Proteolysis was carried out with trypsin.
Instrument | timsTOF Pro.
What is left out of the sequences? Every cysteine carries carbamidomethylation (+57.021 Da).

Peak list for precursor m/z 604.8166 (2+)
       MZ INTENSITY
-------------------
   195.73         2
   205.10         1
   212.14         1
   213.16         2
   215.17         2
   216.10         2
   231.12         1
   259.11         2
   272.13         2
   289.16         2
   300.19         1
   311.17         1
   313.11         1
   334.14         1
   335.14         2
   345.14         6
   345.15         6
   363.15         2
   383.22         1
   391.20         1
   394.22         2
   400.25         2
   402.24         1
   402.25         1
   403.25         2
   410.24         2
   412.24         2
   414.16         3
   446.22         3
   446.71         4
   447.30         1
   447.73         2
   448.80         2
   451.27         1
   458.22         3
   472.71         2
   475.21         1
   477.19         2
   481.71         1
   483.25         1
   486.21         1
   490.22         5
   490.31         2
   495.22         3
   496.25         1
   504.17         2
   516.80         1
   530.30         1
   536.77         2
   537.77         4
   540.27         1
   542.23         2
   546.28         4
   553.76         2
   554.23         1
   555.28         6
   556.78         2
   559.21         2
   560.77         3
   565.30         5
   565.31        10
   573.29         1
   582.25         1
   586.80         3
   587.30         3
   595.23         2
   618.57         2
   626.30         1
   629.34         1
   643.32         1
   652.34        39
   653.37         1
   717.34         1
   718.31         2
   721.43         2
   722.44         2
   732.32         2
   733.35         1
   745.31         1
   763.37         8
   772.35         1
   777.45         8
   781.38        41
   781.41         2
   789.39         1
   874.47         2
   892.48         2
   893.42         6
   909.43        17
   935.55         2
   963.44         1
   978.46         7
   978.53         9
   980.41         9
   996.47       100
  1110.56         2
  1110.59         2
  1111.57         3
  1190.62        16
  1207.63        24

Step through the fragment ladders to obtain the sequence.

Precursor (2+) at m/z 604.8166: neutral mass 1207.619 Da.

y series read C-terminus first; origin at water plus a proton (19.018):
y2 289.16: +270.14 = tentatively N + R, order unknown
y3 402.25: +113.09 = L/I
y4 565.31: +163.06 = Y
y5 652.34: +87.03 = S
y6 781.38: +129.04 = E
y7 909.43: +128.05 = Q
y8 996.47: +87.04 = S
Between the last y ion and the whole peptide (MH+): 212.16 = tentatively L/I + V, order unknown

With a proton (1.007) as the starting point, the b ladder from the N-terminus reads:
b2 213.16: +212.15 = tentatively L/I + V, order unknown
b3 300.19: +87.03 = S

What the steps support is [gap 212.15]SQESYL[gap 270.14]; they leave the rest open. Any L could be I.

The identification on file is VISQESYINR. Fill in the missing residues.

212.15 = VI (calculated 212.152)
270.14 = NR (calculated 270.144)
Peptide mass: 1207.620 Da (calculated).

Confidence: very strong
Assigned peaks:
- y2, 289.16
- y3, 402.25
- y4, 565.31
- y5, 652.34
- y6, 781.38
- y6 2+, 391.20
- y7, 909.43
- y8, 996.47
- y9 2+, 555.28
- b2, 213.16
- b3, 300.19
- y2-NH3, 272.13
- y6-H2O, 763.37
- y7-H2O 2+, 446.22
- y7-NH3 2+, 446.71
- y8-H2O, 978.46
- y8-NH3 2+, 490.22
- y9-H2O 2+, 546.28
- b4-H2O, 410.24
- b5-NH3, 540.27
- b7-H2O, 789.39
- internal SQ, 216.10